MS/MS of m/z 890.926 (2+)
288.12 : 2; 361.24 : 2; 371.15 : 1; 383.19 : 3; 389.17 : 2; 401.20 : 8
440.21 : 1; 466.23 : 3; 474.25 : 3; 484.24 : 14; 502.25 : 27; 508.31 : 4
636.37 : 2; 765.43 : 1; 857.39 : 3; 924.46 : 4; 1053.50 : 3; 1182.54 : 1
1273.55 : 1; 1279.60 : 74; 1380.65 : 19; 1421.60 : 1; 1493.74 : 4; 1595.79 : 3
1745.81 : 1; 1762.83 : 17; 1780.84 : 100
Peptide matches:
#1 ADTLTPEEC(cam)QQFK(hib)K [90%]
Modified residues: carbamidomethylation on C9 and hydroxyisobutyrylation on K13 | Calculated mass: 1779.8349 Da | Intensity explained: 90% | Bond coverage: 9 of 13 | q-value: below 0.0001
Interpreted peaks:
288.12 : 2 b3; 361.24 : 2 y2; 371.15 : 1 unassigned; 383.19 : 3 b4-H2O; 389.17 : 2 unassigned; 401.20 : 8 b4
440.21 : 1 unassigned; 466.23 : 3 unassigned; 474.25 : 3 a5; 484.24 : 14 b5-H2O; 502.25 : 27 b5; 508.31 : 4 y3
636.37 : 2 y4; 765.43 : 1 unassigned; 857.39 : 3 b8; 924.46 : 4 y6; 1053.50 : 3 y7; 1182.54 : 1 y8
1273.55 : 1 b11; 1279.60 : 74 y9; 1380.65 : 19 y10; 1421.60 : 1 unassigned; 1493.74 : 4 y11; 1595.79 : 3 unassigned
1745.81 : 1 unassigned; 1762.83 : 17 unassigned; 1780.84 : 100 precursor

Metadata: Taxon: Mus musculus. Proteins were cut into peptides with trypsin. MS instrument: timsTOF Pro. Processing: isotope clusters collapsed and converted to charge 1; other peaks left as measured.